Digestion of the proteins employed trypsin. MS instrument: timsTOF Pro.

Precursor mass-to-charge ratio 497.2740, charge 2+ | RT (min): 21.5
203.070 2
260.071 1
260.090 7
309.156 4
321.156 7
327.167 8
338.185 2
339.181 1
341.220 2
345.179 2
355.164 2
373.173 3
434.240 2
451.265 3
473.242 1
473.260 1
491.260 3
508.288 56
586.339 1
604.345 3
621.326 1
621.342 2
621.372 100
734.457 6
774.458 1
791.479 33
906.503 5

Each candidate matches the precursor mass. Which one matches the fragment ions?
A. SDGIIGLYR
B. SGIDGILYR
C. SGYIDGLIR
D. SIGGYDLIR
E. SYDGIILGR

Answer: A

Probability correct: 0.99
Ions assigned:
621.37 → y5
508.29 → y4
791.48 → y7
260.09 → b3
321.16 → y2-NH3
734.46 → y6
906.50 → y8
451.27 → y3
373.17 → b4
491.26 → y4-NH3
604.35 → y5-NH3
345.18 → a4
338.19 → y2
434.24 → y3-NH3
355.16 → b4-H2O
341.22 → int GIIG
774.46 → y7-NH3